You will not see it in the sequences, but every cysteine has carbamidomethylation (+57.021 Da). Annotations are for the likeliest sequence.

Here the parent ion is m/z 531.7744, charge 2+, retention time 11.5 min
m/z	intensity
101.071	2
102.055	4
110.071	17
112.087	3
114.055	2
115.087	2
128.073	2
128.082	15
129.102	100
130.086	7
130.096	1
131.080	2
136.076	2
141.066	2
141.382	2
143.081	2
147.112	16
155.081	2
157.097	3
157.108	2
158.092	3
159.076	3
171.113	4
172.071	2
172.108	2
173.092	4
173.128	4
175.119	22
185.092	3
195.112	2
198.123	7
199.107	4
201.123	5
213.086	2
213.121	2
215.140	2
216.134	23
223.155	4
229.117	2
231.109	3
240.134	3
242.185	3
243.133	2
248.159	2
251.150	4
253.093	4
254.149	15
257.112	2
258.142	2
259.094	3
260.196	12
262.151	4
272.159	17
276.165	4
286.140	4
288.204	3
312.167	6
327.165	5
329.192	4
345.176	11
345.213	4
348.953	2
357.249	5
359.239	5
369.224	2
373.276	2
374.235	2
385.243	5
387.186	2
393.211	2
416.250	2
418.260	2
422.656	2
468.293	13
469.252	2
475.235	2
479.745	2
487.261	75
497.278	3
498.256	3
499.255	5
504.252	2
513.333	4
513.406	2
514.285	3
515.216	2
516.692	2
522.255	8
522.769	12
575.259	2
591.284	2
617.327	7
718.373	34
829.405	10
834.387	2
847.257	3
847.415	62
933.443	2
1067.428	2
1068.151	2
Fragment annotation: 175.12 -> y_1+; 288.20 -> y_2+; 359.24 -> y_3+; 617.33 -> y_5+; 718.37 -> y_6+; 847.42 -> y_7+; 216.13 -> b_2+; 345.18 -> b_3+; 157.11 -> y_1-H2O+; 158.09 -> y_1-NH3+; 829.41 -> y_7-H2O+; 479.75 -> y_8-NH3++; 198.12 -> b_2-H2O+; 199.11 -> b_2-NH3+; 327.17 -> b_3-H2O+; 522.77 -> precursor-H2O++; 102.06 -> immonium E; 112.09 -> immonium R-NH3
Ranking:
#1 SKETEEALR: 99%
PTMs: none
Elemental formula: C43H75N13O18
Calculated monoisotopic mass: 1061.5353 Da
Explained intensity: 31%
Backbone bonds with an ion: 6 of 8
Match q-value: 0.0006

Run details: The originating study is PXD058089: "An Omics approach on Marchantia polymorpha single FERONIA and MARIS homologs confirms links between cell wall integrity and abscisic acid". Source species: Marchantia polymorpha. Conditions of this sample: run type: fraction series; material: thallus with rhizoids; pooled conditions: Tak-1, Tak-2, Mpfer-1, Mpmri-1; extract: strong cation exchange fractionation; fraction: SCX fraction 7. For digestion, trypsin was used. Which instrument and fragmentation? Q Exactive Plus and HCD.